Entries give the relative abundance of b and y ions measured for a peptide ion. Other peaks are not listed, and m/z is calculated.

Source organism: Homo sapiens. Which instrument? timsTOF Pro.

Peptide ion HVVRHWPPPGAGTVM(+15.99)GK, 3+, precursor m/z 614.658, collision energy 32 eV
237.135,738 b2
551.286,744 y5
607.305,808 y12++
608.307,999 y6
753.885,993 y14++
803.420,725 y15++
852.954,573 y16++

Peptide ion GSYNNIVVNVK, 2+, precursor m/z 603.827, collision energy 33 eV
536.210,989 b5
558.361,999 y5
671.445,549 y6
785.488,629 y7
899.531,380 y8
1062.594,949 y9

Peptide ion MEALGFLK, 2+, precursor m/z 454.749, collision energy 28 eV
260.197,582 y2
261.090,999 b2
464.287,297 y4
577.371,493 y5
648.408,639 y6
649.301,468 b6
777.451,519 y7

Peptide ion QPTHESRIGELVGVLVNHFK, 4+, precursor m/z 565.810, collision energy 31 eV
431.240,690 y3
545.283,937 y4
644.352,515 y5
680.300,762 b6
752.399,999 b14++
757.436,824 y6
856.504,752 y7
913.525,628 y8
1012.594,391 y9

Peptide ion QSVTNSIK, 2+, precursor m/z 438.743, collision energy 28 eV
216.098,509 b2
260.197,970 y2
315.166,460 b3
347.229,465 y3
461.272,201 y4
562.320,999 y5
617.289,240 b6
661.388,309 y6
730.373,328 b7
748.420,759 y7

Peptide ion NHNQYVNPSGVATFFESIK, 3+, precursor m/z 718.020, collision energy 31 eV
657.274,999 b5
756.342,865 b6
770.408,589 y6
870.385,419 b7
871.456,616 y7
942.493,490 y8
1098.583,919 y10
1282.668,865 y12

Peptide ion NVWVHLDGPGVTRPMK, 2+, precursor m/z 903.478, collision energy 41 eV
214.119,276 b2
375.206,565 y3
400.198,352 b3
531.307,704 y4
632.355,408 y5
636.325,327 b5
749.409,502 b6
788.445,647 y7
864.436,565 b7
921.458,408 b8
942.519,999 y9
1018.510,402 b9
1057.546,320 y10
1170.630,434 y11
1174.600,408 b11
1307.689,308 y12

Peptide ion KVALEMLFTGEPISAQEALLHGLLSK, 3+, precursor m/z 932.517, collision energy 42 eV
412.292,696 b4
517.334,759 y5
541.334,936 b5
654.393,999 y6
672.375,512 b6
715.392,531 b13++
767.477,917 y7
785.459,569 b7
788.956,272 y15++
880.561,525 y8
932.512,702 y18++
932.527,474 b8
951.599,727 y9
1006.047,468 y19++
1033.575,354 b9
1062.589,619 y20++
1080.641,209 y10
1192.630,443 y22++
1208.700,310 y11
1219.639,329 b11
1225.162,582 b23++
1249.172,557 y23++
1284.691,449 y24++
1366.769,114 y13
1429.776,272 b13

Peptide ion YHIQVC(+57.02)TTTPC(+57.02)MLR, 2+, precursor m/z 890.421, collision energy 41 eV
288.203,377 y2
301.130,999 b2
414.214,550 b3
542.272,704 b4
641.341,385 b5
676.327,453 y5
777.375,234 y6
801.371,320 b6
878.422,359 y7
902.419,248 b7
979.470,316 y8
1003.467,248 b8
1104.514,183 b9
1139.501,439 y9
1238.569,230 y10
1366.628,352 y11
1479.712,323 y12

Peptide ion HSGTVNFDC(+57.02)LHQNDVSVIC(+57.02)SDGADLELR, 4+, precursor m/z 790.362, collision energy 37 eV
624.798,688 y11++
773.415,128 y7
813.342,763 b14++
862.876,648 b15++
888.442,175 y8
906.392,601 b16++
955.926,385 b17++
975.474,371 y9
1014.476,526 y18++
1135.505,371 y10
1248.589,999 y11

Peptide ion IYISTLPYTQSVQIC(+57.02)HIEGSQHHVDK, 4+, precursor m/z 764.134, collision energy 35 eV
277.155,967 b2
361.208,464 y3
390.239,488 b3
578.318,559 b5
691.403,464 b6
723.831,727 y12++
788.455,671 b7
907.438,280 y8
1001.482,791 y17++
1036.481,488 y9
1052.005,999 y18++
1180.625,200 b10
1182.063,879 y20++
1332.645,543 y23++
1446.654,871 y12